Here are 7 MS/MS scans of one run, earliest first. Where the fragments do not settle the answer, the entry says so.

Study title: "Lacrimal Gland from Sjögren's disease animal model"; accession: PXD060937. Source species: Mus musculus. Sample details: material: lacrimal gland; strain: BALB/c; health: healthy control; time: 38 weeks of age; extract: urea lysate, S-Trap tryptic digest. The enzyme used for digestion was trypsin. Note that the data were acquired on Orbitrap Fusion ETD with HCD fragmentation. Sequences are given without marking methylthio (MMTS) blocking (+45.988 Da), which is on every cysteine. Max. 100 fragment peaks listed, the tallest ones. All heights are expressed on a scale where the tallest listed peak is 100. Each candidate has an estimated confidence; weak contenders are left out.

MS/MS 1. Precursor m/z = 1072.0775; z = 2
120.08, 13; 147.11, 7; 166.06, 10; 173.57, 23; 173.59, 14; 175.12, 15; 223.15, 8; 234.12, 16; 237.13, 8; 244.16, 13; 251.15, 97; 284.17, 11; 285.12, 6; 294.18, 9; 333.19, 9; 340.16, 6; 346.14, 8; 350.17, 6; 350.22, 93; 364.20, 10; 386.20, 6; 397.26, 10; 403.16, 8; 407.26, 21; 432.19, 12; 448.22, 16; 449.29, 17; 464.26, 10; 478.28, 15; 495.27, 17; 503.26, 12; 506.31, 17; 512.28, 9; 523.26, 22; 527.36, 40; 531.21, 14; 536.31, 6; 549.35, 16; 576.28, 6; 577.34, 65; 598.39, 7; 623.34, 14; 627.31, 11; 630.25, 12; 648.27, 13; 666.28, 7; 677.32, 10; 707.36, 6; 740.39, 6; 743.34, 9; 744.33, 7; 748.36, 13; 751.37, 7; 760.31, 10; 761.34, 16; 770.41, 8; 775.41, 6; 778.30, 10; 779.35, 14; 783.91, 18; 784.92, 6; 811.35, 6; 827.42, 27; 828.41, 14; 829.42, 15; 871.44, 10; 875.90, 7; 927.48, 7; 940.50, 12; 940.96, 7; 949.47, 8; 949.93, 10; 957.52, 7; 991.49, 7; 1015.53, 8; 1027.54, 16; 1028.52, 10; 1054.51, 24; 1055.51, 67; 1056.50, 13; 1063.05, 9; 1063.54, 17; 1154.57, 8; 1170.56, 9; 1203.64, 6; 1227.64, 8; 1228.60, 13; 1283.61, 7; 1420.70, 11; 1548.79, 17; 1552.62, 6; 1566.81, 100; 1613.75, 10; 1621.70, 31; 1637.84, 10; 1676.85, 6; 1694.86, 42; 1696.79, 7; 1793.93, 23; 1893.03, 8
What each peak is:
1566.81 y15
251.15 b2
350.22 b3
577.34 b6
1694.86 y17
827.42 y7
1793.93 y18
783.91 y15^2+
1548.79 y15-H2O
449.29 b4
506.31 b5
549.35 a6
1027.54 y9
940.50 y8
627.31 y5
284.17 y2
1637.84 y16
397.26 y3
512.28 y4
223.15 a2
1015.53 y20^2+
1227.64 y11
237.13 internal HV
147.11 y1
386.20 internal GQSL
740.39 y6
1676.85 y17-H2O
340.16 internal PGGQ
1203.64 b13
Peptide: LHVVGAPGGQSLSLSLDDLHK (prob. 99%)
Precursor error: -1.3 ppm
Source protein: Sulfite oxidase, mitochondrial (Suox, Q8R086)
Species: Mus musculus
Measured neutral mass: 2142.140 Da

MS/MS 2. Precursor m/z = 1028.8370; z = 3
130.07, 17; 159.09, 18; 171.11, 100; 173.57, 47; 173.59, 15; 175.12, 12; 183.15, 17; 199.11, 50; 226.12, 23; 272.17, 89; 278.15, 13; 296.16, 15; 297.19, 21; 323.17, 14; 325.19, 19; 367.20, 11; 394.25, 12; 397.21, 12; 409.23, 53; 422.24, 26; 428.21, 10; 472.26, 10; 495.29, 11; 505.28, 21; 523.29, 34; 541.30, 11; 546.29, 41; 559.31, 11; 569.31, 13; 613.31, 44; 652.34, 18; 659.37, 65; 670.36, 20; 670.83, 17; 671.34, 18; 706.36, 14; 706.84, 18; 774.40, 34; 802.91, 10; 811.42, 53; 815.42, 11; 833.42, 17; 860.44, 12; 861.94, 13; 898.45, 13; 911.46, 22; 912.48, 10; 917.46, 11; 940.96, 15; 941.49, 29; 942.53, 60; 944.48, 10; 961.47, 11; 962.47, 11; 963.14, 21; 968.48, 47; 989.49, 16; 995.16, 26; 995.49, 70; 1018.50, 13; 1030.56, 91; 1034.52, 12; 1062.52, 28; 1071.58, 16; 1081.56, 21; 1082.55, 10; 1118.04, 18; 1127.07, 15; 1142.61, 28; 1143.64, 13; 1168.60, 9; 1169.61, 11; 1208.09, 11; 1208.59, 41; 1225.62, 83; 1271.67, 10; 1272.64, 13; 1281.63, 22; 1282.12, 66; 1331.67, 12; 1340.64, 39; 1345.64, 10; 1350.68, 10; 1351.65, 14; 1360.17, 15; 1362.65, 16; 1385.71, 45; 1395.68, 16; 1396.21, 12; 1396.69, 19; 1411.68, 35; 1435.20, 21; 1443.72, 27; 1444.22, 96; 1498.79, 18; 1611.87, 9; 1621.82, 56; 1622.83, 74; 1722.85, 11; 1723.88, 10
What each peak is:
1225.62 b21-NH3^2+
1282.12 b22-H2O^2+
1385.71 y23^2+
523.29 b5-H2O
1062.52 y9
159.09 immonium W
1362.65 b11
861.94 y15^2+
1272.64 y21^2+
898.45 b15^2+
175.12 y1
917.46 y16-H2O^2+
962.47 b16^2+
1169.61 b20^2+
1722.85 y15
541.30 b5
961.47 y8
428.21 b4
1345.64 b11-NH3
Peptide: AENLIYWITEEFSKAQVTTIENAEER (prob. 90%)
Precursor error: -6.3 ppm
Source protein: Fibrous sheath-interacting protein 2 (Fsip2, A2ARZ3)
Species: Mus musculus
Measured neutral mass: 3083.489 Da

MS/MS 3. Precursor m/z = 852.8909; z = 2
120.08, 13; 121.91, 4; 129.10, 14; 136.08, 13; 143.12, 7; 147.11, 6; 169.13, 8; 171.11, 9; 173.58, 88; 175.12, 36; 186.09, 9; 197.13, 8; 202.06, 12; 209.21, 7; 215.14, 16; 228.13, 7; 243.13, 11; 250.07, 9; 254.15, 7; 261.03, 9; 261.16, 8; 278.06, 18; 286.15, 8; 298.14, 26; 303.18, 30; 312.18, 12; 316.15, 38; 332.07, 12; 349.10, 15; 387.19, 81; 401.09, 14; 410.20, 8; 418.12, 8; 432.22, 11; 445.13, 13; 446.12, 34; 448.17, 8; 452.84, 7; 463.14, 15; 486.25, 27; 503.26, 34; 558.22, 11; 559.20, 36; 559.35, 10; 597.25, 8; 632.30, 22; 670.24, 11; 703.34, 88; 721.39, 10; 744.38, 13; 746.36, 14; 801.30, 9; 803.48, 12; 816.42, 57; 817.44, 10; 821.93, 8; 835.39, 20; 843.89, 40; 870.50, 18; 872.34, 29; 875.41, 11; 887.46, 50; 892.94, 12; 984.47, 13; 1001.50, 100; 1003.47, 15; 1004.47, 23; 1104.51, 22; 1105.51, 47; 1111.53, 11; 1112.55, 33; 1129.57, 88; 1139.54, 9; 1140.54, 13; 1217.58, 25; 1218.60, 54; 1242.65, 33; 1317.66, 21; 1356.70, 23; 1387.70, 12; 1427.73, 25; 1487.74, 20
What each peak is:
1001.50 y9
703.34 y6
1129.57 y10
816.42 y7
887.46 y8
843.89 parent-H2O^2+
175.12 y1
559.20 b5-NH3
503.26 y4
446.12 b4-NH3
1112.55 y10-NH3
1242.65 y11
303.18 y2
872.34 b8-NH3
1427.73 y13
1356.70 y12
632.30 y5
278.06 b2
463.14 b4
349.10 b3
445.13 b4-H2O
984.47 y9-NH3
332.07 b3-NH3
432.22 y3
558.22 b5-H2O
801.30 b7-NH3
186.09 internal AN
250.07 a2
261.03 b2-NH3
286.15 y2-NH3
448.17 internal CANL
228.13 internal NL
Peptide: QCANLQNAIAEAEQR (prob. 99%)
Precursor error: -2.8 ppm
Source protein: Keratin, type II cytoskeletal 5 (Krt5, Q922U2)
Species: Mus musculus
Measured neutral mass: 1703.767 Da

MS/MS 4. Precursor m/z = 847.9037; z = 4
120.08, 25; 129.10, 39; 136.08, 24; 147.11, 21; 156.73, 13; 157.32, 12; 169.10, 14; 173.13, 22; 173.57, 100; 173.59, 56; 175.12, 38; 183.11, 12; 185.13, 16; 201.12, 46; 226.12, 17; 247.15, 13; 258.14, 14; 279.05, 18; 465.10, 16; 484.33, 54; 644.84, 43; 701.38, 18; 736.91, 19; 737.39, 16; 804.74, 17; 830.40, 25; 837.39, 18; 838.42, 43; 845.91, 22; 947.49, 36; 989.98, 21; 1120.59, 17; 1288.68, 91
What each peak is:
1288.68 y11
644.84 y11^2+
175.12 y1
136.08 immonium Y
736.91 y13^2+
279.05 b2
701.38 y12^2+
1120.59 y9
465.10 b4
258.14 internal GVT
Peptide: CEEGVTVTTPSMSGAGSYLALPALTNTHHELR (prob. 60%); else another sequence or form (prob. 40%)
Measured neutral mass: 3387.586 Da

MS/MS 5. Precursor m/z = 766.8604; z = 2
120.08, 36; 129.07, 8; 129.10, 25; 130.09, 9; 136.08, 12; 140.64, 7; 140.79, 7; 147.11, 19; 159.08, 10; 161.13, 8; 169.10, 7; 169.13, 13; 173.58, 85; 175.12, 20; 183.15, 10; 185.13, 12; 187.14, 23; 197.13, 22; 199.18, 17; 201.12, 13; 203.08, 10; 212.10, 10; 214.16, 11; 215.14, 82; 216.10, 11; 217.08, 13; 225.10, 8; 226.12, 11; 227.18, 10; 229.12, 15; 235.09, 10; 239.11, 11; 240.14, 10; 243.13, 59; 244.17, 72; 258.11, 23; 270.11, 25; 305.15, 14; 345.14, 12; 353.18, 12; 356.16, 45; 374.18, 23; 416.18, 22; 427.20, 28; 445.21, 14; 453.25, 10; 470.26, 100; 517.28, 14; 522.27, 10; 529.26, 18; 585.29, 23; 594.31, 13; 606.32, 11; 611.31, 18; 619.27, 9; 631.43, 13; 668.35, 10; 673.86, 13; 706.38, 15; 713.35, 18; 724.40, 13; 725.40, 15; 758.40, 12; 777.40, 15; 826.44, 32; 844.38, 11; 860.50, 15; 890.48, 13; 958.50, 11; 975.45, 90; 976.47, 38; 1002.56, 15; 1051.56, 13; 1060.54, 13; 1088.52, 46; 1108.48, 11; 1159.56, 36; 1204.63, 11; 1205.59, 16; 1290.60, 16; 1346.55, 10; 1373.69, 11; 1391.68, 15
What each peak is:
470.26 y4
975.45 y8
215.14 a2
244.17 y2
243.13 b2
1088.52 y9
356.16 b3-H2O
1159.56 y10
826.44 y7
427.20 b4-H2O
129.10 y1-H2O
585.29 y5
374.18 b3
147.11 y1
713.35 y6
1290.60 y11
445.21 b4
185.13 internal AL
203.08 internal MA
130.09 y1-NH3
Peptide: ELMALCLQDPEPK (prob. 99%)
Precursor error: -1.4 ppm
Measured neutral mass: 1531.706 Da

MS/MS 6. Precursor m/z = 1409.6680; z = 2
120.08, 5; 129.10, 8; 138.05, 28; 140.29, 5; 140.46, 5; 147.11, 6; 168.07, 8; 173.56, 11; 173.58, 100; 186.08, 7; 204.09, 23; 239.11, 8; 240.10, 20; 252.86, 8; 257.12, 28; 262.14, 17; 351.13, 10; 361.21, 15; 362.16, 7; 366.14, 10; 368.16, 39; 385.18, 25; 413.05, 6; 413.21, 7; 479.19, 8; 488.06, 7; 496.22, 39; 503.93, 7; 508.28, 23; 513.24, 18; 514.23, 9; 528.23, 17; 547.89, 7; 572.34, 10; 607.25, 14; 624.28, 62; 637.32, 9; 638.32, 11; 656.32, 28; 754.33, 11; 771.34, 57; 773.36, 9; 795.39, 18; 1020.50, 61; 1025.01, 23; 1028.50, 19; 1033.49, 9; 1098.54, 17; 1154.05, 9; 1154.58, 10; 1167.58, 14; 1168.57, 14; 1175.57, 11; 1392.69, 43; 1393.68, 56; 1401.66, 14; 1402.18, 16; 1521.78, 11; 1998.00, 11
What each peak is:
624.28 b5
1020.50 y10
771.34 b6
1393.68 y13 isotope
1392.69 y13
368.16 b3
496.22 b4
656.32 internal PSLDDK
257.12 internal QQ
385.18 internal QQQ
508.28 y4
240.10 b2
795.39 y7
513.24 internal QQQQ
528.23 internal PSLDD
262.14 y2
361.21 y3
1167.58 y11
607.25 b5-NH3
351.13 b3-NH3
637.32 y5
479.19 b4-NH3
129.10 y1-H2O
147.11 y1
120.08 immonium F
Peptide: [Gln->pyro-Glu]-QQQQQFPSLDDKPQFPGASAEFVDK (prob. 99%)
Precursor error: -1.1 ppm
Source protein: 2-oxoisovalerate dehydrogenase subunit alpha, mitochondrial (Bckdha, P50136)
Species: Mus musculus
Measured neutral mass: 2817.321 Da

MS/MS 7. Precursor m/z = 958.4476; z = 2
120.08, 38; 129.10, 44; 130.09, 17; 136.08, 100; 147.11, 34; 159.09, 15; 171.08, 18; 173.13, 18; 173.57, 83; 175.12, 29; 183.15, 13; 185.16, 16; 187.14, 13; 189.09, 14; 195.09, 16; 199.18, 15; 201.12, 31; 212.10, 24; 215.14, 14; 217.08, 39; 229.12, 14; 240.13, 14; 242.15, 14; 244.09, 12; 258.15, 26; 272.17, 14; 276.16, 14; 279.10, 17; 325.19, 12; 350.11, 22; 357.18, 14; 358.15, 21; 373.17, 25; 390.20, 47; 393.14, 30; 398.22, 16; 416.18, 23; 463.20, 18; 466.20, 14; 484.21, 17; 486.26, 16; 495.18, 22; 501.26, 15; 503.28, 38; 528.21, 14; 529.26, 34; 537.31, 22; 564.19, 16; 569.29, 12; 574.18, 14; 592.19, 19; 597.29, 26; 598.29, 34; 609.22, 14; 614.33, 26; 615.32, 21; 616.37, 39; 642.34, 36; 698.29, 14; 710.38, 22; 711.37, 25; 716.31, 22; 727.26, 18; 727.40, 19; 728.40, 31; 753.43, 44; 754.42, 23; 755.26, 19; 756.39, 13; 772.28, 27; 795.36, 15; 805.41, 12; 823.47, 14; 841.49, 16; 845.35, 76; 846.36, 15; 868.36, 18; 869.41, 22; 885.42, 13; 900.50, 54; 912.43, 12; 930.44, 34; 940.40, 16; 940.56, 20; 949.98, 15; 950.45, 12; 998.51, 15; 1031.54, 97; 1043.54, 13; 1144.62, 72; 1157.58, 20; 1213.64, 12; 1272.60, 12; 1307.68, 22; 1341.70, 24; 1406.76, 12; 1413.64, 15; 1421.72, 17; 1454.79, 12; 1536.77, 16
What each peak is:
136.08 immonium Y
1031.54 y8
1144.62 y9
900.50 y7
390.20 y3
129.10 y1-H2O
753.43 y6
616.37 y5
217.08 b2
120.08 immonium F
503.28 y4
529.26 internal IMFH
147.11 y1
393.14 internal YDN
772.28 b6
258.15 y2-H2O
711.37 y11^2+
373.17 y3-NH3
416.18 internal MFH
1307.68 y10
495.18 b4
755.26 b6-NH3
592.19 b5-NH3
1421.72 y11
130.09 y1-NH3
398.22 internal FHL
1536.77 y12
486.26 y4-NH3
189.09 a2
609.22 b5
357.18 internal INE
276.16 y2
Peptide: TDYDNYIMFHLINEK (prob. 99%)
Precursor error: -0.8 ppm
Source protein: Major urinary protein 4 (Mup4, P11590)
Species: Mus musculus
Measured neutral mass: 1914.881 Da